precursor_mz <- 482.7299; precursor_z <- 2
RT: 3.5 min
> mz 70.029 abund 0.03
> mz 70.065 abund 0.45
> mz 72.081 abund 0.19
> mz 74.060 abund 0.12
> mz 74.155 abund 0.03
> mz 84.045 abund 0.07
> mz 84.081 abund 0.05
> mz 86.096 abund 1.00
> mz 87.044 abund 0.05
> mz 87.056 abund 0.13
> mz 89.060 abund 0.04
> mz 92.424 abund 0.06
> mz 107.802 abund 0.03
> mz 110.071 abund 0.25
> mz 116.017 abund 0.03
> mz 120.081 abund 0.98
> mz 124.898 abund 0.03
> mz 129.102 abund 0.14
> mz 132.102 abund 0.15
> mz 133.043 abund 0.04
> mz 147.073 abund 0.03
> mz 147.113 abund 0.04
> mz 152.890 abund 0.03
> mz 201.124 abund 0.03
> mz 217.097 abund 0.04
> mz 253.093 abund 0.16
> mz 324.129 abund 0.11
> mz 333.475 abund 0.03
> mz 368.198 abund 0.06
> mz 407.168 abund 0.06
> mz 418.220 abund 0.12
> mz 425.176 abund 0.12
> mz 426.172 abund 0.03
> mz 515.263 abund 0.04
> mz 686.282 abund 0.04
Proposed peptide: DHATFNFL, 99%
Calculated monoisotopic mass: 963.4450 Da
Error: +0.2 ppm
Backbone bonds with an ion: 5 of 7
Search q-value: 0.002
Species: Helicobacter pylori
Specificity: one end was not made by the enzyme
Order taken from the database: D1-H2, F5-N6
Explained peaks:
86.096: imm L/I
120.081: imm F
110.071: imm H
253.093: b2
132.102: y1
87.056: imm N
425.176: b4
74.060: imm T
324.129: b3
407.168: b4-18
686.282: b6
426.172: b4+i

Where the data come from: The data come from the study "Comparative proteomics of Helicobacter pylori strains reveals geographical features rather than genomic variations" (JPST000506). Sample conditions: organism: Helicobacter pylori. Digestion protease: trypsin.